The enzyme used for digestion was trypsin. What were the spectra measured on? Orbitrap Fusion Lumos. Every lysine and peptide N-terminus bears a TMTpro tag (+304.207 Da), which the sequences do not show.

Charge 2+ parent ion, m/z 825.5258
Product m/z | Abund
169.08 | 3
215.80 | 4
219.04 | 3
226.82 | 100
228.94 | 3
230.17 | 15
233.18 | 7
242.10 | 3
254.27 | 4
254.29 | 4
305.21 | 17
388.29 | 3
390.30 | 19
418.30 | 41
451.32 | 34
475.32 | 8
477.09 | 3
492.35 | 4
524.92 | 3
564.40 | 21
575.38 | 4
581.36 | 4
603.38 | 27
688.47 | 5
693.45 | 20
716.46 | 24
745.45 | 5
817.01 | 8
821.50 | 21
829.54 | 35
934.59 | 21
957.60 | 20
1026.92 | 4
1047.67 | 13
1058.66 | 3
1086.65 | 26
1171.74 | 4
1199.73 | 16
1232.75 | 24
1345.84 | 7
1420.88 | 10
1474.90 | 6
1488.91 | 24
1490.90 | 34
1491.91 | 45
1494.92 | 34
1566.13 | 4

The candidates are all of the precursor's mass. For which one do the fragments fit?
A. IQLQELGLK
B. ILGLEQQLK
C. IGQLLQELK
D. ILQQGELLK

Option C, IGQLLQELK. b and y ions matched: 6 for A, 6 for B, 15 for C and 6 for D.

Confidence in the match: 99%
Fragment ions: y1 451.32 | y2 564.40 | y3 693.45 | y4 821.50 | y5 934.59 | y6 1047.67 | y8 1232.75 | b1 418.30 | b2 475.32 | b3 603.38 | b4 716.46 | b5 829.54 | b6 957.60 | b7 1086.65 | b8 1199.73 | a1 390.30 | a3 575.38 | a4 688.47 | prec-NH3++ 817.01 | cleaved tag 305.21